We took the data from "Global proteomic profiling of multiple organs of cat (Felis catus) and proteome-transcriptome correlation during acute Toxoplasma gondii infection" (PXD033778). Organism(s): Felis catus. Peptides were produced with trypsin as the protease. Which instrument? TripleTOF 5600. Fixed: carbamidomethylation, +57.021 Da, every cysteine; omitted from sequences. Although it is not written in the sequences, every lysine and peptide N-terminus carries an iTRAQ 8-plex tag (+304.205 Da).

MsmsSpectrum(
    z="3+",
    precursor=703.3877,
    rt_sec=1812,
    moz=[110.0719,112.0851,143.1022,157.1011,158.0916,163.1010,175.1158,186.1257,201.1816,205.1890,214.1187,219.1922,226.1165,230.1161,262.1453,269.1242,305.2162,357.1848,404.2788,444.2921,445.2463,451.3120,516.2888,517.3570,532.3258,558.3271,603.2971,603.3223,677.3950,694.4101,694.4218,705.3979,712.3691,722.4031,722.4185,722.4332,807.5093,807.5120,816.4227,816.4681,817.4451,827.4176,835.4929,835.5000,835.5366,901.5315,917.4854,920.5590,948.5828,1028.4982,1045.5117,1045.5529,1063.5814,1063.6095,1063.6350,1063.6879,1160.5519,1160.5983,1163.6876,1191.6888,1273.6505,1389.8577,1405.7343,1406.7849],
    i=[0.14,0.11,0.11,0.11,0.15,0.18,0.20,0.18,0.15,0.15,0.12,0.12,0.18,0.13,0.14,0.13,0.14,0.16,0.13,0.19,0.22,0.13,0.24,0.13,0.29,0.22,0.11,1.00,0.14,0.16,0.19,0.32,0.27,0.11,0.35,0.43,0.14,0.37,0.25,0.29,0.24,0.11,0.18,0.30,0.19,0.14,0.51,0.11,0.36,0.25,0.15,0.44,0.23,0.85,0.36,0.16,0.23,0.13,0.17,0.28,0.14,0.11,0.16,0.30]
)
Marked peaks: {"imm. R-NH3": 112.09, "y(1)-NH3": 158.09, "y(1)": 175.12, "internal-NV": 214.12, "y(3)-NH3": 357.18, "y(4)": 445.25, "y(5)": 516.29, "b(2)-NH3": 558.33, "y(6)": 603.32, "a(3)": 694.42, "b(3)-NH3": 705.40, "b(3)": 722.42, "a(4)": 807.51, "y(8)": 816.42, "b(4)": 835.50, "y(9)": 917.49, "b(5)": 948.58, "y(10)-NH3": 1028.50, "y(10)": 1045.55, "b(6)": 1063.61, "y(11)": 1160.55, "b(7)": 1191.69, "y(12)": 1273.65, "b(9)": 1406.78}
Candidate sequences:
#1 RNFILDQTNVSAAAQR [almost certain]
Elemental formula: C83[13C]7H150N29[15N]O28 | Theoretical neutral mass: 2107.1441 Da | Precursor error: -1.3 ppm | Cleavages seen: 11 of 15 | Organism: Felis catus | Neutral mass: 2107.141 Da | Order taken from the database: R1-F3, A13-Q15